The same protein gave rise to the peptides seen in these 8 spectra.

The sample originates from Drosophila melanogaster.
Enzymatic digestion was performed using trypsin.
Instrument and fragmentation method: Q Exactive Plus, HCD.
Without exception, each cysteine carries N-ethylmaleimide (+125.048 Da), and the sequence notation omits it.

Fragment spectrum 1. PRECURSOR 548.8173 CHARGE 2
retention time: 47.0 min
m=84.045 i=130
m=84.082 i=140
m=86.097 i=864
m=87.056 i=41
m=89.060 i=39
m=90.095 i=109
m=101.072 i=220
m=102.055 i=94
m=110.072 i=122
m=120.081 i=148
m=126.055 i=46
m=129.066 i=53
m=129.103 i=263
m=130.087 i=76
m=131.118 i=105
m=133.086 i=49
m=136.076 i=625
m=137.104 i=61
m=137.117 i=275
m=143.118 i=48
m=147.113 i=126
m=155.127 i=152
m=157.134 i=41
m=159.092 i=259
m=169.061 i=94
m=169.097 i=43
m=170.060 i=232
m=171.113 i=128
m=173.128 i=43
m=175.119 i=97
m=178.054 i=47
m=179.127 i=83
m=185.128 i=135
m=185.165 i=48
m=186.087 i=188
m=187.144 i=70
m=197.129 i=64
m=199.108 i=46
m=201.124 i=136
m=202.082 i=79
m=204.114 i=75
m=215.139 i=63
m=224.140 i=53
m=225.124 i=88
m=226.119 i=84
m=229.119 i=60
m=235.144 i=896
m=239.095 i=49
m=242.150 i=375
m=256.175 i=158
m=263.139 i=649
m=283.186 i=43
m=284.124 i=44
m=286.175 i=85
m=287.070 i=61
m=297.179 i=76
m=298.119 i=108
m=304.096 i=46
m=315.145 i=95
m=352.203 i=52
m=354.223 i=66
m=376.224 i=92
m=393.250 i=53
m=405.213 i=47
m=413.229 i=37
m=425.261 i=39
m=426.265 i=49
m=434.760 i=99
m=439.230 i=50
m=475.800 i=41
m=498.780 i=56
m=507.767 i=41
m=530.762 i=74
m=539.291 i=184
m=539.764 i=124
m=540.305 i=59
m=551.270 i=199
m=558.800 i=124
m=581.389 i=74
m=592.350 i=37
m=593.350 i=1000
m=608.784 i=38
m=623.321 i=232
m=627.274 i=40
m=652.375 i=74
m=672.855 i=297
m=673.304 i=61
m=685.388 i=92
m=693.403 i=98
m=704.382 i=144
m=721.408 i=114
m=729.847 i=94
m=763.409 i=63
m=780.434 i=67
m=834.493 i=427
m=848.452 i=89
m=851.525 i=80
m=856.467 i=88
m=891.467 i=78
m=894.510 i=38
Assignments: immonium Q-NH3 at 84.045, immonium L/I at 86.097, immonium Q at 101.072, immonium Y at 136.076, y1-H2O at 137.117, y1 at 155.127, a2 at 235.144, b2 at 263.139, y3 at 283.186, y7++ at 297.179, y4 at 354.223, b3 at 376.224, y5 at 425.261, internal PAAAGA at 439.230, p-NH3++ at 540.305, y7 at 593.350, y8-NH3 at 704.382, y8 at 721.408, y9 at 834.493
Putative IDs:
1. YVLQPAAAGAK(+8) (secure)

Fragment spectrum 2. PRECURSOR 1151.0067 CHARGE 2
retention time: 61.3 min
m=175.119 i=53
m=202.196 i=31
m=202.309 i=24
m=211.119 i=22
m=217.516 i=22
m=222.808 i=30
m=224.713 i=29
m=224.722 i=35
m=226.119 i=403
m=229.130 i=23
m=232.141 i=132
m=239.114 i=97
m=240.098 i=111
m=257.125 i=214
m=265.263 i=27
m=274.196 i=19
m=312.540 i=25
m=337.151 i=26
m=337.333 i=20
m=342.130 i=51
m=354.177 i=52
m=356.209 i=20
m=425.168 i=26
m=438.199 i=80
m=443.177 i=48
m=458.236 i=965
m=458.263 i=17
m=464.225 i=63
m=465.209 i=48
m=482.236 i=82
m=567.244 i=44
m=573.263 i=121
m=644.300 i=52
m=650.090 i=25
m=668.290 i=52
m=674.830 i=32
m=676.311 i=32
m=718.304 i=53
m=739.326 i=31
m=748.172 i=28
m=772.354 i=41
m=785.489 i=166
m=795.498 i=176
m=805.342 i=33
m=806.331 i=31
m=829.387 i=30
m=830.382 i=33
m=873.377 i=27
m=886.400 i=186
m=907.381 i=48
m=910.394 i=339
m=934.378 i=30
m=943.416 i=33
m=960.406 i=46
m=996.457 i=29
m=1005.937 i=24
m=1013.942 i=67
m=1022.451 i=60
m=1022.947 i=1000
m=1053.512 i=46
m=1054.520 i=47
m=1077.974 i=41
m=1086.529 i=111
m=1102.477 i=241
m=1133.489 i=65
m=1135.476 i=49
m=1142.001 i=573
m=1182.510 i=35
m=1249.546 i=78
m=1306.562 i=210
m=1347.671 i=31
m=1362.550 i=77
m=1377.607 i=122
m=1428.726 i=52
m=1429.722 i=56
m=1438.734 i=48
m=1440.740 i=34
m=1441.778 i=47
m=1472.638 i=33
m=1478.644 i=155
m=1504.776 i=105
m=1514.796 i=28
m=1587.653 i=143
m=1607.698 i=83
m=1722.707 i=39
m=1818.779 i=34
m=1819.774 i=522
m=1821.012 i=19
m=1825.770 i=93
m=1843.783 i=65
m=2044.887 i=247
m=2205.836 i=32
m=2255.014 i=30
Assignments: y1 at 175.119, internal QP at 226.119, a2 at 229.130, y2 at 232.141, b2-H2O at 239.114, b2-NH3 at 240.098, b2 at 257.125, b3-NH3 at 337.151, internal PDQ(deam) at 342.130, b3 at 354.177, internal PQPD at 438.199, internal PDQ(deam)T at 443.177, y4 at 458.236, b4-H2O at 464.225, b4-NH3 at 465.209, b4 at 482.236, internal PQPDQ(deam) at 567.244, y5 at 573.263, y6 at 644.300, internal PQPDQ(deam)T at 668.290, b6-H2O at 676.311, y8 at 772.354, b7-H2O at 805.342, b7-NH3 at 806.331, y9 at 829.387, y10 at 886.400, b8-NH3 at 907.381, y19++ at 910.394, y21-H2O++ at 1013.942, y21++ at 1022.947, y22-H2O++ at 1077.974, y12 at 1102.477, p-H2O++ at 1142.001, b11-NH3 at 1182.510, y13 at 1249.546, y14 at 1306.562, y15 at 1377.607, b14 at 1472.638, y16 at 1478.644, y17 at 1607.698, y18 at 1722.707, y19 at 1819.774, b19-H2O at 1825.770, b19 at 1843.783, y21 at 2044.887
Putative IDs:
1. QQPQPDQ(deam)TAGFSEGGGAADPEGR (secure)

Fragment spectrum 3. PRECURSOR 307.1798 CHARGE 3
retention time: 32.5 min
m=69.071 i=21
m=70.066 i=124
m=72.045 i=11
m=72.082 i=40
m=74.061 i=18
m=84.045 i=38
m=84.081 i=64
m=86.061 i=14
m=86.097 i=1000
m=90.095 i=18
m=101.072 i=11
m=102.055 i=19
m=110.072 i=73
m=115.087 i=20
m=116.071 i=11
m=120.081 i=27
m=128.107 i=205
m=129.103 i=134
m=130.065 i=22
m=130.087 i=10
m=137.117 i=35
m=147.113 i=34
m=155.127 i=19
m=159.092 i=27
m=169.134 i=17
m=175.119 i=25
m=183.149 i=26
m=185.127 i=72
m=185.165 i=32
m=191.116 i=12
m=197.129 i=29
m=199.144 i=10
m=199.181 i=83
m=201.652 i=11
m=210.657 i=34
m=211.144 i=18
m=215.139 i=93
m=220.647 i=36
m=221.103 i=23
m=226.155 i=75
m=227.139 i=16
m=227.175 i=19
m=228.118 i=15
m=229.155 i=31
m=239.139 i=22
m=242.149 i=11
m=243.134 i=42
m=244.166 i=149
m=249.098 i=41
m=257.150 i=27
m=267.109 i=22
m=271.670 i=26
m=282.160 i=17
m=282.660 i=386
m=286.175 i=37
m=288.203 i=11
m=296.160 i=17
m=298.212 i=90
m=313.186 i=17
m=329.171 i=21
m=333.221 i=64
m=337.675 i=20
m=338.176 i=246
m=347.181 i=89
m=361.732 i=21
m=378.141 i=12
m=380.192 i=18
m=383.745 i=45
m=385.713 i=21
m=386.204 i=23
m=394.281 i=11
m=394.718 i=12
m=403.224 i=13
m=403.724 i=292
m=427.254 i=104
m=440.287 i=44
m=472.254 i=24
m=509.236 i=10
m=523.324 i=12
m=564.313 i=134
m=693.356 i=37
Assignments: immonium E-H2O at 84.045, immonium L/I at 86.097, immonium E at 102.055, immonium H at 110.072, y1 at 185.127, a2 at 199.181, internal LE-CO at 215.139, b2 at 227.175, internal LE at 243.134, internal EH-H2O at 249.098, internal EH at 267.109, y4++ at 282.660, y2 at 298.212, y5-H2O++ at 338.176, y5++ at 347.181, internal LEH at 380.192, y6-H2O++ at 394.718, y6++ at 403.724, y3 at 427.254, internal LEHE at 509.236, y4 at 564.313, y5 at 693.356
Putative IDs:
1. LLEHELR(+10) (secure)

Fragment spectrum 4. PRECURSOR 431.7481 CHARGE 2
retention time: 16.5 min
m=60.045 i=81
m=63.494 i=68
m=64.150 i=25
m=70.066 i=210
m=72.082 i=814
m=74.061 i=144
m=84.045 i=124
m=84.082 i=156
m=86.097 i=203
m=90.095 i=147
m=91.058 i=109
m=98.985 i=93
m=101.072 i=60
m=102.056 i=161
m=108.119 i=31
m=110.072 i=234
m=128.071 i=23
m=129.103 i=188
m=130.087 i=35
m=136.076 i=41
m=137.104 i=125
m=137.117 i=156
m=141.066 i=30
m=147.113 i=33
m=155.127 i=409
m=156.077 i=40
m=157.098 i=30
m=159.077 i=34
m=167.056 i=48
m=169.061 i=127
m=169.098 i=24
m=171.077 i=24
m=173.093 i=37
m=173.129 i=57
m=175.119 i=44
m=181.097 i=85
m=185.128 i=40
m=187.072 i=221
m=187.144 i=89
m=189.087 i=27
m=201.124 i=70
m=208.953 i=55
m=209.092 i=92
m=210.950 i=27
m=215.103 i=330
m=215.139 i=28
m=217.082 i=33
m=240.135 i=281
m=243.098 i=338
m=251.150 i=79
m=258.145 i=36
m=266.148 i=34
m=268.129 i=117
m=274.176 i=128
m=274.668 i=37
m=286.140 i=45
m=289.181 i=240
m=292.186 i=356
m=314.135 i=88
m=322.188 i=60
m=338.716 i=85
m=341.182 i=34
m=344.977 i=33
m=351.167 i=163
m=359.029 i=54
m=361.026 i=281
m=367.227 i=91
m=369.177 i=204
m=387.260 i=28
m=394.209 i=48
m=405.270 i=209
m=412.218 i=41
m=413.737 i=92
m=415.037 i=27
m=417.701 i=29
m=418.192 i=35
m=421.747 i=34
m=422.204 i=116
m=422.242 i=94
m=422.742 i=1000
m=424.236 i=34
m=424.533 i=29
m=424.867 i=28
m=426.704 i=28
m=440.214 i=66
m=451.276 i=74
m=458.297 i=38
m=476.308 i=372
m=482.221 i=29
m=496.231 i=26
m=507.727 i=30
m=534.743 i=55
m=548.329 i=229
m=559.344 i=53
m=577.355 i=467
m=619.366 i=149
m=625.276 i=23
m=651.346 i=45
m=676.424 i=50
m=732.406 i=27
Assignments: immonium V at 72.082, immonium T at 74.061, immonium E-H2O at 84.045, immonium L/I at 86.097, a1 at 102.056, immonium H at 110.072, internal GV-CO at 129.103, y1-H2O at 137.117, y1 at 155.127, internal GV at 157.098, a2 at 159.077, b2-H2O at 169.061, internal TA at 173.093, internal VT-CO at 173.129, internal AI at 185.128, b2 at 187.072, internal VT at 201.124, internal IH at 251.150, a3 at 258.145, b3-H2O at 268.129, y2-H2O at 274.176, b3 at 286.140, y5++ at 289.181, y2 at 292.186, internal AIH at 322.188, y6++ at 338.716, y7++ at 367.227, b4-H2O at 369.177, y3-H2O at 387.260, y3 at 405.270, p-H2O++ at 422.742, b5-H2O at 440.214, y4-H2O at 458.297, y4 at 476.308, y5-H2O at 559.344, y5 at 577.355, y6 at 676.424
Putative IDs:
1. EGVTAIHK(+8) (secure)

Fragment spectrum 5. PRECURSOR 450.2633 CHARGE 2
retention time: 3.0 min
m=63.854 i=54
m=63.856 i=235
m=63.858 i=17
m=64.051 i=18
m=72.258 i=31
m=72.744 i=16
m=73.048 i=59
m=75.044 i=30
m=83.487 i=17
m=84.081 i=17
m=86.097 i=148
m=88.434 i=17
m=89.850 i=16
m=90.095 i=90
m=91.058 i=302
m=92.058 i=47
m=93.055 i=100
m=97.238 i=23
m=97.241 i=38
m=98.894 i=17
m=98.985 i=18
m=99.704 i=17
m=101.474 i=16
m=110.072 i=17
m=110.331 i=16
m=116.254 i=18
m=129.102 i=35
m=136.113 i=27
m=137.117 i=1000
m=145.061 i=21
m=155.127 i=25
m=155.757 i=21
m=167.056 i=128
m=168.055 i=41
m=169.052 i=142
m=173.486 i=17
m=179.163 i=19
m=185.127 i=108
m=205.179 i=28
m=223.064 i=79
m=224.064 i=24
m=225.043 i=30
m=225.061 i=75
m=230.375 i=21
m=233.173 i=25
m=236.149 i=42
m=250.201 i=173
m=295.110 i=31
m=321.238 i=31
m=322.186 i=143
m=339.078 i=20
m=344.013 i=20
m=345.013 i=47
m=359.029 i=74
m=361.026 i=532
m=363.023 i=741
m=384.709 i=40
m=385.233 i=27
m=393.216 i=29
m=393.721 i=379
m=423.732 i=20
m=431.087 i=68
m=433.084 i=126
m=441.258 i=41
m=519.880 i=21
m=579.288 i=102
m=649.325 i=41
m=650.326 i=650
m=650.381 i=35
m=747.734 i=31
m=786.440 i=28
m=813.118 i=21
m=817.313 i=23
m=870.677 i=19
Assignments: immonium L/I at 86.097, immonium H at 110.072, y1 at 185.127, b2-NH3 at 233.173, b2 at 250.201, b3 at 321.238, y2 at 322.186, y6++ at 393.721, p-H2O++ at 441.258, y4 at 579.288, y5 at 650.326, y6 at 786.440
Putative IDs:
1. LK(+8)AQEHR(+10) (secure)

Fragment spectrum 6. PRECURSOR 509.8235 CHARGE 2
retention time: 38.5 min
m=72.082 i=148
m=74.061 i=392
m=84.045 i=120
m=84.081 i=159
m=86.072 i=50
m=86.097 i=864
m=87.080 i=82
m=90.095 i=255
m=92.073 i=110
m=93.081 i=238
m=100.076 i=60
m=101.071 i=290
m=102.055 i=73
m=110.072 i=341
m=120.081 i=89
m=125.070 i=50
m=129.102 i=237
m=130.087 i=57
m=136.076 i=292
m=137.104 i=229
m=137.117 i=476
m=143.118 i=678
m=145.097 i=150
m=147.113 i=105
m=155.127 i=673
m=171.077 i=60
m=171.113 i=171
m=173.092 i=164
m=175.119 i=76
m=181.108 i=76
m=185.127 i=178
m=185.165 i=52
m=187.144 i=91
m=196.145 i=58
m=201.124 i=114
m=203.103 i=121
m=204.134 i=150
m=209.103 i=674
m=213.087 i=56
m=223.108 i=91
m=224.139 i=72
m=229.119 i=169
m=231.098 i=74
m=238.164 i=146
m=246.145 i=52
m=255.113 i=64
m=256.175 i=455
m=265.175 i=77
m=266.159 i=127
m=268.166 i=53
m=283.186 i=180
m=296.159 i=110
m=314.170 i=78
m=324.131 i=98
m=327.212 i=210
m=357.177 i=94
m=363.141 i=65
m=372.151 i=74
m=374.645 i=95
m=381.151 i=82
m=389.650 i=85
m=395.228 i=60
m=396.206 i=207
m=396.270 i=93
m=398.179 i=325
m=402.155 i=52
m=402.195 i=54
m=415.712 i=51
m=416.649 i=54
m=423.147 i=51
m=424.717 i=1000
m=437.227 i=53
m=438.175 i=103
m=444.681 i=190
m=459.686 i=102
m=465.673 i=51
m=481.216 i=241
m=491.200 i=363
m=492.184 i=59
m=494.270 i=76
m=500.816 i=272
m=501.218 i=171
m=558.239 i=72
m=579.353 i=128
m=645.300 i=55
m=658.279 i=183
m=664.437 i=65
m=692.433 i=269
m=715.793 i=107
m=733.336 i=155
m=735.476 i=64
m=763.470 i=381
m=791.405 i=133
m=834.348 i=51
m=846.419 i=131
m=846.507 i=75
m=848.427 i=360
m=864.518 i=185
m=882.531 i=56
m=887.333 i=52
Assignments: immonium T at 74.061, immonium L/I at 86.097, y1-H2O at 137.117, y1 at 155.127, y2-H2O at 238.164, b4-NH3++ at 246.145, y2 at 256.175, y3 at 327.212, b3 at 395.228, p-H2O++ at 500.816, b5 at 579.353, a6 at 664.437, b6 at 692.433, a7 at 735.476, b7 at 763.470, b8-H2O at 846.507, b8 at 864.518
Putative IDs:
1. LR(+10)DIAIATK(+8) (secure)

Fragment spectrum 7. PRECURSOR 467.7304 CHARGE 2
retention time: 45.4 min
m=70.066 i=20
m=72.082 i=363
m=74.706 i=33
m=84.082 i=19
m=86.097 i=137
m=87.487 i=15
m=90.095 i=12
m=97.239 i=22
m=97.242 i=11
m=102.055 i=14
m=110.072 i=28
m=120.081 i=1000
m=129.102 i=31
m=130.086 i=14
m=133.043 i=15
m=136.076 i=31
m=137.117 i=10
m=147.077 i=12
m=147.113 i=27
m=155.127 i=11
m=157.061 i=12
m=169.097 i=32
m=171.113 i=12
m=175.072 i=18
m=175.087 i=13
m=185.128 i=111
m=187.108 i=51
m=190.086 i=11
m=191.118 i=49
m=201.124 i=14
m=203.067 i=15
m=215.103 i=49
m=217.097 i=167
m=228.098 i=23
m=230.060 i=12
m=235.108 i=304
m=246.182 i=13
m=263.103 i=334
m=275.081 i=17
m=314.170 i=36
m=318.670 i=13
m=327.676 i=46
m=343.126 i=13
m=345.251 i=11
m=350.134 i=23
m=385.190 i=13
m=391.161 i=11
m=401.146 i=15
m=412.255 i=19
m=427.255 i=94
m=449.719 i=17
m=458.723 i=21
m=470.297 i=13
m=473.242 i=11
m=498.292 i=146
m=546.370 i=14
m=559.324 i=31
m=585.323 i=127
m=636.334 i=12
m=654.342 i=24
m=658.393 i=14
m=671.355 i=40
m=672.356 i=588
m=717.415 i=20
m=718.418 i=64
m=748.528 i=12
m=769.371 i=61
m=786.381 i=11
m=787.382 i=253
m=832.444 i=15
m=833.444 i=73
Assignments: immonium L/I at 86.097, immonium E at 102.055, immonium F at 120.081, internal SS-CO at 147.077, internal SS-H2O at 157.061, internal SS at 175.072, y1 at 185.128, internal DS at 203.067, a2 at 235.108, b2 at 263.103, y2 at 314.170, y6-H2O++ at 327.676, b3 at 350.134, y7-H2O++ at 385.190, y3 at 427.255, p-H2O++ at 458.723, y4 at 498.292, y5 at 585.323, y6-H2O at 654.342, y6 at 672.356, y7-H2O at 769.371, y7 at 787.382
Putative IDs:
1. FDSSALER(+10) (secure)

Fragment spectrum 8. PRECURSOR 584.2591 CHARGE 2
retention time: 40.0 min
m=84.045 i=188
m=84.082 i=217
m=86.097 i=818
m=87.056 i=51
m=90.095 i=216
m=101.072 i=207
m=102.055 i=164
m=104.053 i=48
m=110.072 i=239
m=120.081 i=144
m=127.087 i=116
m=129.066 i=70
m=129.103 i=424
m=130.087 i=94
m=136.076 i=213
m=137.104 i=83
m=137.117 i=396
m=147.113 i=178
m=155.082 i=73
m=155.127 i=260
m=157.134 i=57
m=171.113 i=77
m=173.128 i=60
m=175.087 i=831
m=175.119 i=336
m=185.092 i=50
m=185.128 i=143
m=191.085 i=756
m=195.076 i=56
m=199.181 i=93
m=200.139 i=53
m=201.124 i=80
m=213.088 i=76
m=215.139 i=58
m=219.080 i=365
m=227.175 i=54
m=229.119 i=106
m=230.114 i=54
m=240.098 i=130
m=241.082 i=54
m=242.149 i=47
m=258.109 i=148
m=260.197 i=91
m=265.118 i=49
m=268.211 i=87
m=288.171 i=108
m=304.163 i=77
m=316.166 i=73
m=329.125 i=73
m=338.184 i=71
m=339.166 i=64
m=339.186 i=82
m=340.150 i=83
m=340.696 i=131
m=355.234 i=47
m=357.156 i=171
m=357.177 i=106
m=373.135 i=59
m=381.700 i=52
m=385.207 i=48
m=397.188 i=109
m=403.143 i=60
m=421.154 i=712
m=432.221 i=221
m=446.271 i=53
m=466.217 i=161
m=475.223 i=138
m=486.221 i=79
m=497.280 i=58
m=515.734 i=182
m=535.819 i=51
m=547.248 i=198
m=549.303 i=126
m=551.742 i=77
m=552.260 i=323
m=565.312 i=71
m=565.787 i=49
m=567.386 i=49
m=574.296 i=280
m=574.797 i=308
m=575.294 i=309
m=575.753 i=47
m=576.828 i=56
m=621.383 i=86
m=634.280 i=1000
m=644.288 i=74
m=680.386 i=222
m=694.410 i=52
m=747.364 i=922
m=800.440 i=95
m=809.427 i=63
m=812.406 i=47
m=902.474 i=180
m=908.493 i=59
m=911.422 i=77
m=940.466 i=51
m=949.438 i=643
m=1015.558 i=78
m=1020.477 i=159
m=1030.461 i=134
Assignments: immonium E-H2O at 84.045, immonium L/I at 86.097, immonium Q at 101.072, immonium E at 102.055, immonium M at 104.053, b2-CH4SO at 155.082, y1 at 175.119, a2 at 191.085, b2 at 219.080, y2 at 304.163, b3-CH4SO at 357.156, internal DQE at 373.135, b3-H2O at 403.143, b3 at 421.154, y3 at 432.221, y7-H2O++ at 466.217, y7++ at 475.223, y4 at 547.248, p-CH4SO++ at 552.260, y5 at 634.280, y6 at 747.364, y7 at 949.438, y8 at 1020.477
Putative IDs:
1. M(ox)AW(ox)LSDQER (probable)

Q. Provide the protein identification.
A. ATPase family AAA domain-containing protein 3A homolog (bor, Q9VEX6).

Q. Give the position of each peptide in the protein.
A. QQPQPDQTAGFSEGGGAADPEGR (10-32), FDSSALER (56-63), LLEHELR (194-200), LKAQEHR (219-225), LRDIAIATK (334-342), EGVTAIHK (393-400), YVLQPAAAGAK (498-508), MAWLSDQER (575-583).

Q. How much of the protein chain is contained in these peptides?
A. Of 604 residues, they cover 82 (14%).